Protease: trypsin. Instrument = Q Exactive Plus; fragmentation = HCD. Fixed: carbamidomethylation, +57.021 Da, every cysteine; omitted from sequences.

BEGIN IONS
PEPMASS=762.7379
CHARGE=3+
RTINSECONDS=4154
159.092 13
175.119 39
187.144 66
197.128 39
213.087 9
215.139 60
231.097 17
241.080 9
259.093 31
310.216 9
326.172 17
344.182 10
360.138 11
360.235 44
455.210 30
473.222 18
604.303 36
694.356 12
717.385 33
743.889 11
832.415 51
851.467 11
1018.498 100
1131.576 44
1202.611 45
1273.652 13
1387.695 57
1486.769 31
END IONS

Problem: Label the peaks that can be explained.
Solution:
159.092 W immonium
175.119 y1
187.144 a2
197.128 b2-H2O
213.087 internal-TE-H2O
215.139 b2
231.097 internal-TE
241.080 internal-EE-H2O
259.093 internal-EE
326.172 b3-H2O
344.182 b3
360.138 internal-TEE
360.235 y3
455.210 b4-H2O
473.222 b4
604.303 y5
694.356 y12^2
717.385 y6
743.889 y13^2
832.415 y7
1018.498 y8
1131.576 y9
1202.611 y10
1273.652 y11
1387.695 y12
1486.769 y13

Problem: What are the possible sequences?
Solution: LTEELTIVNAALWDIEDGKR
Confidence in the match: 99%